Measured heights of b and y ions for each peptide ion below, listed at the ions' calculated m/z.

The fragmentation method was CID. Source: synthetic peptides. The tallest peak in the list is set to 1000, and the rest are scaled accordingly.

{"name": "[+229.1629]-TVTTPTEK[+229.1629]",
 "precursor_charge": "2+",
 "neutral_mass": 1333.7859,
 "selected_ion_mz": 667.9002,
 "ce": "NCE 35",
 "ms2": [[703.4188, 1000, "y4"], [905.5141, 530, "y6"], [632.3817, 490, "b4"], [376.2757, 310, "y1"], [531.3340, 280, "b3"], [804.4664, 270, "y5"], [430.2863, 260, "b2"], [959.5247, 250, "b7"], [1004.5825, 250, "y7"], [331.2179, 230, "b1"], [505.3183, 80, "y2"], [402.7369, 70, "y5++"], [606.3660, 70, "y3"], [830.4821, 40, "b6"], [502.7949, 30, "y7++"]]}

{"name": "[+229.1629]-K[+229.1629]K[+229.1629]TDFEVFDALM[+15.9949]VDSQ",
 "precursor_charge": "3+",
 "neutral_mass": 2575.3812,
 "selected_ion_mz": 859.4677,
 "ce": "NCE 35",
 "ms2": [[1065.0996, 1000, "b12++"], [991.5819, 977, "b11++"], [899.5214, 802, "b9++"], [1172.1473, 593, "b14++"], [1114.6338, 581, "b13++"], [935.0399, 337, "b10++"], [580.8840, 326, "b4++"], [1215.6633, 279, "b15++"], [768.4736, 128, "b7++"], [842.0079, 116, "b8++"], [1140.5242, 116, "y10"], [718.9395, 81, "b6++"], [595.2392, 47, "y5"], [779.3604, 47, "y7"], [448.2038, 35, "y4"], [708.3232, 35, "y6"], [349.1354, 23, "y3"], [654.4182, 23, "b5++"], [1041.4557, 23, "y9"], [1160.7606, 23, "b4"], [1416.6351, 23, "y12"], [587.4281, 12, "b1"], [894.3873, 12, "y8"]]}

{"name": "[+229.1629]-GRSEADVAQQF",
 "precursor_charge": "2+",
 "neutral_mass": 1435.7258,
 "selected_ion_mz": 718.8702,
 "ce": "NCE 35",
 "ms2": [[636.3307, 1000, "b10++"], [423.2194, 500, "b6++"], [845.4315, 400, "b6"], [572.3014, 320, "b9++"], [1143.5956, 220, "b9"], [1015.5370, 170, "b8"], [944.4999, 110, "b7"], [508.2721, 90, "b8++"], [472.7536, 80, "b7++"], [659.3674, 60, "b4"], [294.1448, 40, "y2"], [592.3090, 40, "y5"], [422.2034, 30, "y3"], [730.4045, 30, "b5"], [443.2928, 20, "b2"], [493.2405, 10, "y4"], [530.3248, 10, "b3"], [575.7780, 10, "y10++"]]}

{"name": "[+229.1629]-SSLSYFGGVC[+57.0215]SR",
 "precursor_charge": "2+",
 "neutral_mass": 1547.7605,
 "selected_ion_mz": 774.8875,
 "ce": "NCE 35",
 "ms2": [[1032.4568, 1000, "y9"], [767.4137, 859, "b5"], [971.5035, 847, "b7"], [1127.5934, 835, "b9"], [517.3184, 824, "b3"], [604.3503, 647, "b4"], [914.4821, 635, "b6"], [1232.5729, 624, "y11"], [578.2715, 612, "y5"], [945.4247, 600, "y8"], [404.2343, 565, "b2"], [635.2930, 518, "y6"], [1145.5408, 412, "y10"], [782.3614, 400, "y7"], [317.2022, 318, "b1"], [1028.5250, 306, "b8"], [1287.6241, 259, "b10"], [1374.6561, 212, "b11"], [422.1816, 153, "y3"], [473.2160, 94, "y8++"], [521.2501, 82, "y4"], [262.1510, 71, "y2"], [318.1501, 59, "y6++"]]}

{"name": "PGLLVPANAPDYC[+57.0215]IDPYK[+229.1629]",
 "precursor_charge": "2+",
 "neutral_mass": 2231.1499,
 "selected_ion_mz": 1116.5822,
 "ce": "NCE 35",
 "ms2": [[636.3918, 1000, "y3"], [1752.8464, 765, "y13"], [876.9269, 706, "y13++"], [1399.6765, 635, "y9"], [480.3181, 271, "b5"], [1596.7727, 235, "b15"], [1187.5968, 177, "y7"], [381.2496, 153, "b4"], [926.4611, 141, "y14++"], [1470.7136, 129, "y10"], [376.2757, 106, "y1"], [751.4188, 106, "y4"], [833.4880, 94, "b9"], [1024.5334, 94, "y6"], [1045.5676, 71, "b11"], [1584.7566, 59, "y11"], [648.4079, 47, "b7"], [864.5028, 47, "y5"], [700.3419, 35, "y9++"], [762.4509, 35, "b8"], [539.3391, 24, "y2"], [577.3708, 24, "b6"], [735.8605, 24, "y10++"], [1208.6310, 24, "b12"], [1302.6238, 24, "y8"], [1481.7457, 24, "b14"], [1655.7937, 24, "y12"], [1851.9148, 24, "y14"], [983.0031, 12, "y15++"], [1368.6616, 12, "b13"], [1856.8888, 12, "b17"]]}

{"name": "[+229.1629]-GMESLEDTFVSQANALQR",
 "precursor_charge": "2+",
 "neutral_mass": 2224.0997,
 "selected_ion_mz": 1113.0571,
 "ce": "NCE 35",
 "ms2": [[991.4604, 1000, "b7"], [1234.6538, 960, "y11"], [887.4694, 420, "y8"], [1338.6449, 310, "b10"], [1349.6808, 290, "y12"], [876.4334, 280, "b6"], [547.2748, 240, "b3"], [1678.8395, 200, "y15"], [1239.5764, 190, "b9"], [1478.7234, 190, "y13"], [634.3068, 180, "b4"], [986.5378, 180, "y9"], [1133.6062, 170, "y10"], [747.3909, 160, "b5"], [1092.5081, 150, "b8"], [672.3787, 80, "y6"], [418.2321, 70, "b2"], [800.4373, 70, "y7"], [1591.8075, 70, "y14"], [1425.6769, 60, "b11"], [1807.8821, 50, "y16"], [601.3416, 40, "y5"], [1553.7355, 40, "b12"], [1624.7726, 40, "b13"], [1809.8527, 40, "b15"], [1738.8156, 30, "b14"], [1922.9368, 30, "b16"], [487.2987, 20, "y4"], [567.3067, 20, "y10++"], [1938.9226, 20, "y17"], [416.2616, 10, "y3"]]}

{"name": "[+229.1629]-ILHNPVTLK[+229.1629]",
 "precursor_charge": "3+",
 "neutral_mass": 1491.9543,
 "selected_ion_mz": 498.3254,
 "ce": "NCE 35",
 "ms2": [[590.4075, 1000, "y3"], [354.2237, 930, "b4++"], [452.2843, 670, "b6++"], [707.4402, 450, "b4"], [402.7501, 420, "b5++"], [393.7680, 310, "y5++"], [376.2757, 270, "y1"], [786.5287, 260, "y5"], [593.3973, 230, "b3"], [297.2023, 150, "b3++"], [450.7894, 100, "y6++"], [456.3383, 70, "b2"], [689.4759, 50, "y4"], [502.8082, 40, "b7++"], [559.3502, 20, "b8++"], [343.2543, 10, "b1"], [345.2416, 10, "y4++"]]}

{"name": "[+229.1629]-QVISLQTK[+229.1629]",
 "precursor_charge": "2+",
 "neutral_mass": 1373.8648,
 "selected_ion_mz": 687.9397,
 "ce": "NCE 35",
 "ms2": [[805.4981, 1000, "y5"], [918.5822, 860, "y6"], [457.2972, 750, "b2"], [1017.6506, 740, "y7"], [358.2288, 690, "b1"], [570.3813, 620, "b3"], [605.3820, 390, "y3"], [477.3234, 370, "y2"], [657.4133, 360, "b4"], [898.5559, 300, "b6"], [718.4661, 270, "y4"], [376.2757, 240, "y1"], [770.4974, 210, "b5"], [999.6036, 170, "b7"], [359.7367, 50, "y4++"], [459.7947, 20, "y6++"]]}

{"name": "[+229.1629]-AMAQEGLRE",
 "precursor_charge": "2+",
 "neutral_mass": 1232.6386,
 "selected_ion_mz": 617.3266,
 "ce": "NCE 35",
 "ms2": [[543.8000, 1000, "b8++"], [474.2671, 980, "y4"], [760.3861, 970, "b5"], [817.4075, 370, "b6"], [933.4459, 350, "y8"], [631.3435, 330, "b4"], [930.4916, 310, "b7"], [503.2849, 270, "b3"], [432.2478, 260, "b2"], [802.4053, 260, "y7"], [301.2073, 200, "b1"], [603.3097, 140, "y5"], [731.3682, 110, "y6"], [302.1585, 30, "y5++"], [304.1616, 30, "y2"], [417.2456, 30, "y3"], [366.1878, 10, "y6++"]]}

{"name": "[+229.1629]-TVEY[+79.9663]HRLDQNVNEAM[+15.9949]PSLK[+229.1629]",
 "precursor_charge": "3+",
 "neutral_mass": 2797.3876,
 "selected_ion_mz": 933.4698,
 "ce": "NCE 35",
 "ms2": [[662.3184, 1000, "b8++"], [673.4446, 630, "y4"], [1063.4824, 450, "b15++"], [989.9647, 330, "b14++"], [674.3606, 310, "y10++"], [889.9249, 290, "b12++"], [954.4462, 290, "b13++"], [891.5171, 260, "y6"], [783.3692, 140, "b10++"], [820.4800, 140, "y5"], [832.9034, 130, "b11++"], [1475.7726, 120, "y11"], [376.2757, 110, "y1"], [559.3289, 110, "b3"], [1134.6027, 90, "y8"], [1234.5957, 90, "y18++"], [604.8049, 80, "b7++"], [726.3477, 80, "b9++"], [1323.6296, 80, "b8"], [1120.5403, 70, "y16++"], [548.2629, 60, "b6++"], [1020.5597, 60, "y7"], [430.2863, 50, "b2"], [999.0255, 50, "y15++"], [1233.6710, 50, "y9"], [331.2179, 40, "b1"], [802.3586, 40, "b4"], [1185.0615, 40, "y17++"], [489.3598, 30, "y2"], [576.3918, 30, "y3"], [852.4454, 30, "y13++"], [738.3899, 20, "y11++"], [1095.5186, 20, "b6"], [1112.0088, 20, "b16++"], [1155.5248, 20, "b17++"], [1347.7140, 20, "y10"], [567.8049, 10, "y8++"], [939.4175, 10, "b5"], [1208.6027, 10, "b7"], [1590.7994, 10, "y12"]]}

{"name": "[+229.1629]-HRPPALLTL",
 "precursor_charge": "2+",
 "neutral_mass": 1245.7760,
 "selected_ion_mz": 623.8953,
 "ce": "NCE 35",
 "ms2": [[507.8241, 1000, "b7++"], [558.3480, 641, "b8++"], [724.4603, 326, "y7"], [451.2821, 303, "b6++"], [523.3303, 247, "b2"], [1014.6410, 225, "b7"], [880.5615, 157, "y8"], [901.5569, 157, "b6"], [394.7401, 112, "b5++"], [233.1496, 101, "y2"], [367.2291, 101, "b1"], [788.4729, 45, "b5"], [359.2215, 22, "b4++"]]}

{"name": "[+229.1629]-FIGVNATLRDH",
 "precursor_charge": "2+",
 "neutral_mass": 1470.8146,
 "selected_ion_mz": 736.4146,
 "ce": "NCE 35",
 "ms2": [[658.8798, 1000, "b10++"], [601.3664, 119, "b9++"], [377.2386, 90, "b1"], [982.5065, 90, "y9"], [490.3227, 60, "b2"], [1095.5906, 60, "y10"], [646.4125, 45, "b4"], [826.4166, 45, "y7"], [1316.7524, 45, "b10"], [547.3442, 30, "b3"], [760.4555, 30, "b5"], [831.4926, 30, "b6"], [932.5403, 30, "b7"], [712.3737, 15, "y6"]]}

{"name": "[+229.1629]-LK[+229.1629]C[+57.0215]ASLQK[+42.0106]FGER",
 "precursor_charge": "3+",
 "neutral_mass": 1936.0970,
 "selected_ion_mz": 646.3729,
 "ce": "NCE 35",
 "ms2": [[881.9999, 1000, "b11++"], [715.4337, 970, "b8++"], [630.3809, 740, "b7++"], [797.9323, 570, "y11++"], [509.8096, 390, "b5++"], [566.3516, 370, "b6++"], [817.4786, 340, "b10++"], [788.9679, 260, "b9++"], [466.2936, 240, "b4++"], [678.3569, 240, "y5"], [430.7751, 200, "b3++"], [806.4155, 200, "y6"], [1006.5316, 200, "y8"], [508.2514, 190, "y4"], [350.7597, 150, "b2++"], [919.4996, 150, "y7"], [361.1830, 120, "y3"], [343.2543, 100, "b1"], [1077.5687, 80, "y9"], [1237.5994, 70, "y10"], [619.3033, 60, "y10++"], [860.5428, 60, "b3"], [700.5121, 40, "b2"], [1018.6119, 40, "b5"], [1259.7546, 40, "b7"], [931.5800, 30, "b4"], [1131.6960, 30, "b6"], [403.7114, 20, "y6++"], [460.2534, 20, "y7++"], [503.7694, 10, "y8++"], [539.2880, 10, "y9++"]]}